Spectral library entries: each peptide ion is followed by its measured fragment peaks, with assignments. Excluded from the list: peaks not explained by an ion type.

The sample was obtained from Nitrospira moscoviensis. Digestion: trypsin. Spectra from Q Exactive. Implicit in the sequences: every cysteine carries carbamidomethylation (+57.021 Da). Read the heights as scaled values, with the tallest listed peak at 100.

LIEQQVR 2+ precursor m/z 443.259
72.081	9	Imm-V
84.045	3	Imm-E-H2O
86.097	100	Imm-L/I
101.071	3	Imm-Q
102.055	2	Imm-E
112.087	2	Imm-R-NH3
175.118	13	y1
199.180	37	a2
227.174	4	b2
274.185	3	y2
402.240	2	y3
530.302	9	y4
659.345	32	y5
Reliability: 0.99

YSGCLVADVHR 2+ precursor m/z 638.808
110.071	13	Imm-H
133.042	29	Imm-C(cam)
136.075	100	Imm-Y
175.118	54	y1
218.059	14	GC internal
223.108	17	a2
251.101	12	b2
305.087	18	SGC internal
411.244	39	y3
597.307	60	y5
696.373	63	y6
809.449	30	y7
Reliability: 0.99